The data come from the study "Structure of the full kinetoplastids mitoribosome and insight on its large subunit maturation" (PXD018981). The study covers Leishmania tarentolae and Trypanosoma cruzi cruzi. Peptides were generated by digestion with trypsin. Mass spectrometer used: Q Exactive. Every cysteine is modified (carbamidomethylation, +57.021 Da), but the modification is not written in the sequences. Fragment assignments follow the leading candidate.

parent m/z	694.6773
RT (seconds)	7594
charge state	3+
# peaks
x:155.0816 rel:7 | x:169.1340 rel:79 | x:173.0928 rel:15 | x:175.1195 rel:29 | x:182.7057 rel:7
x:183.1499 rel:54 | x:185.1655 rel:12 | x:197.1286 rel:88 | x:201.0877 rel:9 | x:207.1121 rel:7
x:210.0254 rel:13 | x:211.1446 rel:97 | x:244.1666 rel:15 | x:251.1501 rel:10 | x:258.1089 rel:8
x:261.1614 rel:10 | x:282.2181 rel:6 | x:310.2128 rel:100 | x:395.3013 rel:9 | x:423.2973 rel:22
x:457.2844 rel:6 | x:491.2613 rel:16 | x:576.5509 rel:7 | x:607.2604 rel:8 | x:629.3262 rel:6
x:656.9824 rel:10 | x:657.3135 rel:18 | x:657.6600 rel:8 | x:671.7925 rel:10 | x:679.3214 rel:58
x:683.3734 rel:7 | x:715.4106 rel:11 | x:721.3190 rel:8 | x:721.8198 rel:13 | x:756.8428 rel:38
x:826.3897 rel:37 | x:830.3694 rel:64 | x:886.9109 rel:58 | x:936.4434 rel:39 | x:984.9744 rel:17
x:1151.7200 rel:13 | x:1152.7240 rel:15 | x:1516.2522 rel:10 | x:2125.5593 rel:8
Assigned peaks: 175.1195 is y1 +R; 491.2613 is y5; 679.3214 is y7 +GM; 826.3897 is y8 +F; 721.3190 is y13++; 756.8428 is y14++ +A; 830.3694 is y15++ +F; 886.9109 is y16++ +I; 936.4434 is y17++ +V; 984.9744 is y18++ +P; 656.9824 is y18+++; 211.1446 is b2 +LP; 310.2128 is b3 +V; 423.2973 is b4 +I; 183.1499 is a2; 282.2181 is a3; 395.3013 is a4; 169.1340 is int(PV-CO); 197.1286 is int(PV); 261.1614 is int(IF); 457.2844 is int(PVIF); 657.3135 is y18+++ isotope; 721.8198 is y13++ isotope
Likeliest peptide: LPVIFAVENNHFGMGTSAR + a sodium ion in place of a proton (+21.982 Da) (site open) [90%]
Protein: pyruvate dehydrogenase (acetyl-transferring) (LtaPh_1813400, A0A640KF87) | Neutral mass: 2081.010 Da